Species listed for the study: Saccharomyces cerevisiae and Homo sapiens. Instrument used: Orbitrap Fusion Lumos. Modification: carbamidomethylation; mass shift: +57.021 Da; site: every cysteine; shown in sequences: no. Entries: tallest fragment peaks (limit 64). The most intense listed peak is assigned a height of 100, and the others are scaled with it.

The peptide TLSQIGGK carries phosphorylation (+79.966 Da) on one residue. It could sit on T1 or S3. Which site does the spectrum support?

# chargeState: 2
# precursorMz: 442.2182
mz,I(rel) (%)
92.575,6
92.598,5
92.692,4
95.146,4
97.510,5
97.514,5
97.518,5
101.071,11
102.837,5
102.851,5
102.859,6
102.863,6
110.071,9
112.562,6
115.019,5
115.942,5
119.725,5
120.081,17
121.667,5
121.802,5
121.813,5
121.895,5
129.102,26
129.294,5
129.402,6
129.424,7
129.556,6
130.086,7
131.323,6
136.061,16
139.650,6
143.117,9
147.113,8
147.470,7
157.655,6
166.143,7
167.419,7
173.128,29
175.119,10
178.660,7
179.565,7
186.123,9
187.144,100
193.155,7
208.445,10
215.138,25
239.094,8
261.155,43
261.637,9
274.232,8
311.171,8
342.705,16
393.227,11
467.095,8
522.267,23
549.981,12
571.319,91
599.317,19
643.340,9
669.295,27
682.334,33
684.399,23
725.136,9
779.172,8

Judged by b2 at 215.138 and y6 at 669.295, the fit is to S3 and not to T1. Localized to S3: TLS[Phospho]QIGGK.

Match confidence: 0.99
Peak assignments:
* 101.071 = imm(Q)
* 129.102 = y1-H2O
* 130.086 = y1-NH3
* 147.113 = y1
* 186.123 = y2-H2O
* 187.144 = a2
* 215.138 = b2
* 261.155 = y3
* 342.705 = y7-H3PO4^2
* 393.227 = prec-H3PO4^2
* 571.319 = y6-H3PO4
* 669.295 = y6
* 684.399 = y7-H3PO4